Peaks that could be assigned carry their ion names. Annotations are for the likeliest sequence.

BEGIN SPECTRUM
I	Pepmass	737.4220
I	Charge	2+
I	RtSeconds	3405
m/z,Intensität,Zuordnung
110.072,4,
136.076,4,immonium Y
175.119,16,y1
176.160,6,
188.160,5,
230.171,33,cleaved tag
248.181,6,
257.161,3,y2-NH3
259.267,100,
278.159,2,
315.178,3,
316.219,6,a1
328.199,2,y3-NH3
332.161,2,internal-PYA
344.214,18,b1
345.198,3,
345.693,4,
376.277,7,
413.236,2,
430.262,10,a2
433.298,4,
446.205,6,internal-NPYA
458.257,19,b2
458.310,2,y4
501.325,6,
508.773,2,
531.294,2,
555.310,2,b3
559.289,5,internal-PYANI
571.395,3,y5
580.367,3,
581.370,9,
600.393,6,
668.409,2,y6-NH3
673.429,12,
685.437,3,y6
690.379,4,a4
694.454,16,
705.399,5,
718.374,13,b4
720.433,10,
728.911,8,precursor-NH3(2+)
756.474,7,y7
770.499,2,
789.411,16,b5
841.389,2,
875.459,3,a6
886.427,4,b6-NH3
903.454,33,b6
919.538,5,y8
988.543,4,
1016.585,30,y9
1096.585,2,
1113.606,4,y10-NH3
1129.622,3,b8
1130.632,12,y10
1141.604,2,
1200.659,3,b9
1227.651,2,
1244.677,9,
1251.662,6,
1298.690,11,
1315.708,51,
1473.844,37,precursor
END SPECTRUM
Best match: [TMT6plex]-NNPYANIIAVR (prob. 99%)
Mods: a TMT 6/10/11-plex tag on the N-terminus
Calculated monoisotopic mass: 1472.8303 Da
Precursor error: -0.5 ppm
Cleavages seen: 10 of 10
Precursor neutral mass: 1472.829 Da

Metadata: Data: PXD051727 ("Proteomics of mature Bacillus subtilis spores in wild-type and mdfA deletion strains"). Origin (species): Bacillus subtilis PY79. The sample: strain: PY79; material: mature spores; extract: high pH reversed-phase peptide fraction; fraction: 5. The digesting enzyme was trypsin. Note that the instrument was Orbitrap Fusion.